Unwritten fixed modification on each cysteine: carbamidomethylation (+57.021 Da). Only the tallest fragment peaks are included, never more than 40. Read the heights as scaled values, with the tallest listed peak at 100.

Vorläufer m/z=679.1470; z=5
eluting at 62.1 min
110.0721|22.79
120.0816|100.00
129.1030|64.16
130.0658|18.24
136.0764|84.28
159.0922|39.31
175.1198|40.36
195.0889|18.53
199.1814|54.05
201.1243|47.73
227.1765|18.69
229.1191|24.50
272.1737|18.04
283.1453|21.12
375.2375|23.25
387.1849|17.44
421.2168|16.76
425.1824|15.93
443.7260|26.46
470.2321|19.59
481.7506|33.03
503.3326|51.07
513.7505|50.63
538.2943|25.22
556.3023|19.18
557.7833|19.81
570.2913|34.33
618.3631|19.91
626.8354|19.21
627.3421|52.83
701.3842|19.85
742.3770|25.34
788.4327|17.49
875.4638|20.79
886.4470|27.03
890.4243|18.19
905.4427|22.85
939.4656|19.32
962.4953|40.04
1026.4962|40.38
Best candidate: YKGHTADLLDLSWSKNYFLLSSSM[Oxidation]DKTVR [90%]
PTMs: oxidation on M24 | Chemical formula: C152H235N39O47S | Theoretical neutral mass: 3390.6918 Da | Precursor mass error: +2.0 ppm | Explained intensity: 77% | Bonds covered: 11 of 28 | Source protein: WD repeat-containing protein 44 (WDR44, Q5JSH3)
What each peak is:
175.1198 y(1)
375.2375 y(3)
503.3326 y(4)
618.3631 y(5)
939.4656 y(8)
470.2321 y(8)²⁺
1026.4962 y(9)
513.7505 y(9)²⁺
570.2913 y(10)²⁺
626.8354 y(11)²⁺
387.1849 b(7)²⁺
886.4470 b(8)
443.7260 b(8)²⁺
557.7833 b(10)²⁺
788.4327 y(7)-CH4SO
875.4638 y(8)-CH4SO
962.4953 y(9)-CH4SO
481.7506 y(9)-CH4SO²⁺
538.2943 y(10)-CH4SO²⁺
195.0889 internal GH
199.1814 internal LL-CO
201.1243 internal LS
227.1765 internal LL
229.1191 internal DL
425.1824 internal NYF
110.0721 H immonium
120.0816 F immonium
136.0764 Y immonium
159.0922 W immonium

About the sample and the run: Organism of origin: Homo sapiens. Cleaved with trypsin. Method used for fragmentation: HCD.